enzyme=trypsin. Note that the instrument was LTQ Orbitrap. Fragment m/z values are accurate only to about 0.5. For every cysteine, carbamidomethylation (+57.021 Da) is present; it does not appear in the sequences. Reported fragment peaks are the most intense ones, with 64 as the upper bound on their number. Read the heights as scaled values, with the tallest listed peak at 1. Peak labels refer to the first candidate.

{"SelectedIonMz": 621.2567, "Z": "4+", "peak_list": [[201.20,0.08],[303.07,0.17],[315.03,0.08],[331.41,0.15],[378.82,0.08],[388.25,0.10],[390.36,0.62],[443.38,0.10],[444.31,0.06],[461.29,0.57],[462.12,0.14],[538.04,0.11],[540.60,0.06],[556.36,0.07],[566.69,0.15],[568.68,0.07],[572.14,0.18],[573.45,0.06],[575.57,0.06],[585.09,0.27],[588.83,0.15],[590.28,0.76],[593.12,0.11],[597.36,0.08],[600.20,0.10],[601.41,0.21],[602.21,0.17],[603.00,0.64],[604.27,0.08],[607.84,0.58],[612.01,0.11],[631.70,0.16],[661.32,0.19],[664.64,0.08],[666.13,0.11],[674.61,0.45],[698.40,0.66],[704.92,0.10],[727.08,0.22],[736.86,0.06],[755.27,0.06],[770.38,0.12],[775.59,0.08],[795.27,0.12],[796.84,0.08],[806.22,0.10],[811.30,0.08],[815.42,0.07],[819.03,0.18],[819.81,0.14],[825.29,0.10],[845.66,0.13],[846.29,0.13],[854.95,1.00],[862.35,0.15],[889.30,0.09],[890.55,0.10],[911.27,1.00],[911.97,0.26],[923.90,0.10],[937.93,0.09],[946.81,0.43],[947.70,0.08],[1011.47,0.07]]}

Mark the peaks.
| m/z | ion |
|---|---|
| 303.07 | y2 |
| 331.41 | y6^2 |
| 390.36 | y3 |
| 461.29 | y4 |
| 462.12 | y4 M+1 |
| 572.14 | y11^2 or y5-H2O |
| 590.28 | y5 |
| 661.32 | y6 |
| 704.92 | y13^2 |
| 770.38 | b14-H3PO4^2 |
| 845.66 | y8 or b15-H2O^2 |
| 854.95 | b15^2 |
| 862.35 | b16-H3PO4^2 |
| 911.27 | b16^2 |
| 937.93 | b17-H2O^2 |
| 946.81 | b17^2 |

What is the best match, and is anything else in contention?
GDDT[+79.9663]DDDMEHEIALALAEASQR
Match confidence: almost certain
Next best: none in contention

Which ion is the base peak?
You are looking at b15^2 at m/z 854.95, which corresponds to the first 15 residues (GDDTDDDMEHEIALA), charge 2+.

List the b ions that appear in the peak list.
b15, b16 and b17.

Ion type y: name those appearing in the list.
y2, y3, y4, y5, y6 and y13.

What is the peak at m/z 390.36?
m/z 390.36 = y3; the last 3 residues (SQR), charge 1+.